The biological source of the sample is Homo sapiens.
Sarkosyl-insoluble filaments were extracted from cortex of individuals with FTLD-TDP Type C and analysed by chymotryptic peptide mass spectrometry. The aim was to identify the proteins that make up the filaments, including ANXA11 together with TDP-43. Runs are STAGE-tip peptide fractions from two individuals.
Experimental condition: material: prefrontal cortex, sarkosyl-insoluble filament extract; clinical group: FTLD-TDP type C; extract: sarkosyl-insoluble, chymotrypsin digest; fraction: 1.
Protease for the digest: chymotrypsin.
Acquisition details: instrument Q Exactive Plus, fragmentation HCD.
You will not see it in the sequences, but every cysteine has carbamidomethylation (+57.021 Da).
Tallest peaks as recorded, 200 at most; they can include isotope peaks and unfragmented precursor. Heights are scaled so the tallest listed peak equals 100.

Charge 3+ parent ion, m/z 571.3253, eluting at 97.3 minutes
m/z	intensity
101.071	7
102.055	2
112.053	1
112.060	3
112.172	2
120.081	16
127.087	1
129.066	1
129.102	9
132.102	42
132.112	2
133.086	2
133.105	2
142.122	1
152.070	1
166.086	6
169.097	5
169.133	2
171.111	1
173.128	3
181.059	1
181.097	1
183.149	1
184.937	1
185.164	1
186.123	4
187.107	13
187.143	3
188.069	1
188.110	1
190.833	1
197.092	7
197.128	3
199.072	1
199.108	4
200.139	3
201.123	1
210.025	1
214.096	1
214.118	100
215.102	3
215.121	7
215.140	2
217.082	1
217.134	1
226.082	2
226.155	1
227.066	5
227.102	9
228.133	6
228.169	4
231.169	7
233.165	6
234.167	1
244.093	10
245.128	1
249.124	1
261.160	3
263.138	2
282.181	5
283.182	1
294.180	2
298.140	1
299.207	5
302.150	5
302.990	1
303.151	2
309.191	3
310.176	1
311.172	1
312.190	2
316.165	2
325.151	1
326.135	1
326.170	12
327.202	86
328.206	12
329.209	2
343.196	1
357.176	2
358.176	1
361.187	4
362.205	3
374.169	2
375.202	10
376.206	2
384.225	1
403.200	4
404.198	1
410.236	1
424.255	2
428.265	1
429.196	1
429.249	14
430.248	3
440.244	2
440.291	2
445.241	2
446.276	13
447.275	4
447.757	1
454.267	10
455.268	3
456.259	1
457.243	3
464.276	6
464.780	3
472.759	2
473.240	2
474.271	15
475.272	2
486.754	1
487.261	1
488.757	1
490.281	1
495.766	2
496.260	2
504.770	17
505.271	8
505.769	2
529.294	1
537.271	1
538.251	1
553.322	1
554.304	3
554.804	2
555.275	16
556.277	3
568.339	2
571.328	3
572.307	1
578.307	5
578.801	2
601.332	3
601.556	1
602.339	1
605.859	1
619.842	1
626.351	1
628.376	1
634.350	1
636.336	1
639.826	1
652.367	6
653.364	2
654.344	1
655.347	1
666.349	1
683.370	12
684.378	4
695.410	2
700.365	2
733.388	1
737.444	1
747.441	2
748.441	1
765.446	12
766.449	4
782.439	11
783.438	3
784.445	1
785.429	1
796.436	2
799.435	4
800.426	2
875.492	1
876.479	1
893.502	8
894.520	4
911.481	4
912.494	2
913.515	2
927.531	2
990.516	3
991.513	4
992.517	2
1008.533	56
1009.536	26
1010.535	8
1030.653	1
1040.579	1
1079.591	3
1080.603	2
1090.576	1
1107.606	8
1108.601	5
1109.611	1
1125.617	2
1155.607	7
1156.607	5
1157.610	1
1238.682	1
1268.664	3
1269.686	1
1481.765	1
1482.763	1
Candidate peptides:
* VNLFPEVKPTIQDVL: 99%
Chemical formula: C80H130N18O23
Calculated monoisotopic mass: 1710.9556 Da
Precursor mass error: -0.9 ppm
Share of listed intensity explained: 56%
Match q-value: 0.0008
Protein match: AP-2 complex subunit alpha-2 (AP2A2, O94973)
Neutral mass: 1710.954 Da
What each peak is: immonium Q 101.07, immonium E 102.06, immonium F 120.08, y1 132.10, y1 isotope 133.11, PT-28 internal 171.11, PT-18 internal 181.10, a2 186.12, DV-28 internal 187.11, TI-28 internal 187.14, DV-28 internal isotope 188.11, b2-17 197.09, TI-18 internal 197.13, PT internal 199.11, NL-28 internal 200.14, b2 214.12, DV internal 215.10, b2 isotope 215.12, TI internal 215.14, FP-28 internal 217.13, KP internal 226.16, PE internal 227.10, NL internal 228.13, VK internal 228.17, y2 231.17, LF-28 internal 233.17, LF-28 internal isotope 234.17, QD internal 244.09, FP internal 245.13, LF internal 261.16, PTI-18 internal 294.18, a3 299.21, b3-18 309.19, b3-17 310.18, PTI internal 312.19, PEV internal 326.17, b3 327.20, b3 isotope 328.21, b3 2nd isotope 329.21, TIQ internal 343.20, IQD internal 357.18, FPE internal 374.17, NLF internal 375.20, NLF internal isotope 376.21, a4 446.28, a4 isotope 447.28, PEVK internal 454.27, PEVK internal isotope 455.27, b4-18 456.26, b4-17 457.24, FPEV internal 473.24, b4 474.27, b4 isotope 475.27, PTIQD internal 555.28, PTIQD internal isotope 556.28, p^3 571.33, PEVKPT internal 652.37, PEVKPT internal isotope 653.36, PTIQDV internal 654.34, PTIQDV internal isotope 655.35, b6 700.37, b7 799.44, b8 927.53, b10-18 1107.61, b10-18 isotope 1108.60, b10-18 2nd isotope 1109.61, b10 1125.62